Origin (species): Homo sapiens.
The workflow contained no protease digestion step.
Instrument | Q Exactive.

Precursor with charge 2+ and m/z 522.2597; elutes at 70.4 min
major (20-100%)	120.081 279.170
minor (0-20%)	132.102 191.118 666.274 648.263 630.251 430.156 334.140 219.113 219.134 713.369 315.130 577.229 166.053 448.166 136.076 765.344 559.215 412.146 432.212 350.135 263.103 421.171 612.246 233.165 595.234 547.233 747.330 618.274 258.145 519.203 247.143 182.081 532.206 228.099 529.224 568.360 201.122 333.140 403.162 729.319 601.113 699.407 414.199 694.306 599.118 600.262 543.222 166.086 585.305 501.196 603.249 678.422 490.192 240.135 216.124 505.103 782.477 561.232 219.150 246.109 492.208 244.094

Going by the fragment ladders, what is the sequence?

The precursor at m/z 522.2597, charge 2+, has a neutral mass of 1042.505 Da.

From a start of one proton (1.007), the b ions read from the N-terminal end:
b2 219.113: +218.106 = perhaps A + F (order unknown)
b3 334.140: +115.027 = D
b4 421.171: +87.031 = S
b6 595.234: +174.063 = perhaps A + C, or S + S (order unknown)
b7 666.274: +71.040 = A
b8 765.344: +99.070 = V
Remaining mass between the last b ion and MH+ - H2O: 260.16 = perhaps F + L/I (order unknown)

Partial sequence: [218.106]DS[174.063]AV[260.16].

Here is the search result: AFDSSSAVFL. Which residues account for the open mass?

218.106: AF, 218.106 by calculation
174.063: SS, 174.064 by calculation
260.16: FL, 260.152 by calculation
Calculated mass 1042.497 Da; observed 1042.505 Da.

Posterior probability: 99%
Matched peaks: 120.081 immonium F | 132.102 y1 | 191.118 a2 | 219.113 b2 | 219.150 internal VF-CO | 228.099 internal SSA-H2O | 240.135 internal SAV-H2O | 246.109 internal SSA | 247.143 internal VF | 258.145 internal SAV | 263.103 internal FD | 279.170 y2 | 333.140 internal SSSA | 334.140 b3 | 350.135 internal FDS | 403.162 b4-H2O | 421.171 b4 | 490.192 b5-H2O | 577.229 b6-H2O | 595.234 b6 | 648.263 b7-H2O | 666.274 b7 | 747.330 b8-H2O | 765.344 b8